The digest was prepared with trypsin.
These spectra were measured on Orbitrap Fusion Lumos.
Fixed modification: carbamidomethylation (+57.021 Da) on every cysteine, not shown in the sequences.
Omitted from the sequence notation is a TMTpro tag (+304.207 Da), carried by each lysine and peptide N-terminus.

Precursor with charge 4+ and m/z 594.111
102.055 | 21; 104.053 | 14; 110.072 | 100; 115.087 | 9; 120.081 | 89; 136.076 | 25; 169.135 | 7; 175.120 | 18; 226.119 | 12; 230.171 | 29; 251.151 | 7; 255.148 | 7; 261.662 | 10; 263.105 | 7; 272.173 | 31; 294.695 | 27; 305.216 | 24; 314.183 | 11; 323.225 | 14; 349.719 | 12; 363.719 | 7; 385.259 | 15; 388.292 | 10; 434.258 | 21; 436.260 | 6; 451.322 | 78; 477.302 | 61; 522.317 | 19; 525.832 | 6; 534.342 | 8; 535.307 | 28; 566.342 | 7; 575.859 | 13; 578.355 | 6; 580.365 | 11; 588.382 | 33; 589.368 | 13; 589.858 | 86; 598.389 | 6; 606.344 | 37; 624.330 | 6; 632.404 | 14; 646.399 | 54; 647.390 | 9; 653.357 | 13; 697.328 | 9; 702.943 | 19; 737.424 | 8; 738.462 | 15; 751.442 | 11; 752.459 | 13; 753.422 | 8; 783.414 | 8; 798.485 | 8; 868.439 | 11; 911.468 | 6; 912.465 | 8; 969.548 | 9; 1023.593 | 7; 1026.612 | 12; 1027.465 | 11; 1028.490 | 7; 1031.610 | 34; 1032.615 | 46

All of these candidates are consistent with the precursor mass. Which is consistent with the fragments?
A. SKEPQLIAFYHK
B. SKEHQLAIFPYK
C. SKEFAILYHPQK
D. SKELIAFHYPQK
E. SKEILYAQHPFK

Option A: SKEPQLIAFYHK.

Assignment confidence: 0.99
Peak identities: y1 at 451.322, y2 at 588.382, y2++ at 294.695, y3 at 751.442, y3+++ at 251.151, y5 at 969.548, b3++ at 477.302, b4++ at 525.832, b5++ at 589.858, b6++ at 646.399, b7++ at 702.943, b8++ at 738.462, PQ internal at 226.119, E immonium at 102.055, H immonium at 110.072, F immonium at 120.081, Y immonium at 136.076, tag ion at 305.216
Looks chimeric with: ETAFDEEMHLPR (3+, m/z 593.63): y1 at 175.120, y2 at 272.173, y3 at 385.259, y4 at 522.317, b2 at 535.307, b3 at 606.344, y5 at 653.357, b5 at 868.439